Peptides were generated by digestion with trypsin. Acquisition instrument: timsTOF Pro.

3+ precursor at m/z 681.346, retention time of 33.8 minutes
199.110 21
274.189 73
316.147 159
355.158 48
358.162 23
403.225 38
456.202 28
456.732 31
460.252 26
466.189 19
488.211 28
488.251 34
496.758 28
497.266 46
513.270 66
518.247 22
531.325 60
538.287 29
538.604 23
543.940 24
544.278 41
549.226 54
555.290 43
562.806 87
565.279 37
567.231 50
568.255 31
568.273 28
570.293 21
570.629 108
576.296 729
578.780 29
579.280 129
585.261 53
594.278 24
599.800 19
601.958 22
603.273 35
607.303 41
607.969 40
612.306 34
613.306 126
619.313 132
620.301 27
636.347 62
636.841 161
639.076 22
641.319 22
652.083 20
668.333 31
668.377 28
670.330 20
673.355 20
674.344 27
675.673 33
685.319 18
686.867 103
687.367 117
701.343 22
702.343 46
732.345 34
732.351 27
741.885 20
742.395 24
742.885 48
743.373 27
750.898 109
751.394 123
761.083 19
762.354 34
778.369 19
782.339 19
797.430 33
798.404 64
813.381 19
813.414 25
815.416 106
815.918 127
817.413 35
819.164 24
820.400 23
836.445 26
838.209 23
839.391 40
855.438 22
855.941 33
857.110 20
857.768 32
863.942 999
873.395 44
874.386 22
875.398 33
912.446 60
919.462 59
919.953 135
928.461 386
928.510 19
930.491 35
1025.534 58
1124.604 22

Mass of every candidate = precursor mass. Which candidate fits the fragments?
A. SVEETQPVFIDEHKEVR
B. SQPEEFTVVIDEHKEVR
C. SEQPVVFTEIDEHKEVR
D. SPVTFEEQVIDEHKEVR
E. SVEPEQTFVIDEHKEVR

E, namely SVEPEQTFVIDEHKEVR.

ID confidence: near certain
Fragment assignments: 274.189 = y2; 316.147 = b3; 355.158 = PEQ internal; 358.162 = IDE internal; 403.225 = y3; 456.732 = y7^2; 513.270 = y8^2; 531.325 = y4; 562.806 = y9^2; 576.296 = y14^3; 603.273 = PEQTF internal; 619.313 = y15^3; 636.347 = y10^2; 668.377 = y5; 675.673 = precursor-NH3^3; 686.867 = y11^2; 687.367 = y11^2+i; 702.343 = PEQTFV internal; 741.885 = y12-H2O^2; 742.395 = y12-NH3^2; 750.898 = y12^2; 751.394 = y12^2+i; 797.430 = y6; 815.416 = y13^2; 815.918 = y13^2+i; 820.400 = b14^2; 855.438 = y14-NH3^2; 855.941 = y14-NH3^2+i; 863.942 = y14^2; 912.446 = y7; 919.462 = y15-H2O^2; 919.953 = y15-NH3^2; 928.461 = y15^2; 1025.534 = y8; 1124.604 = y9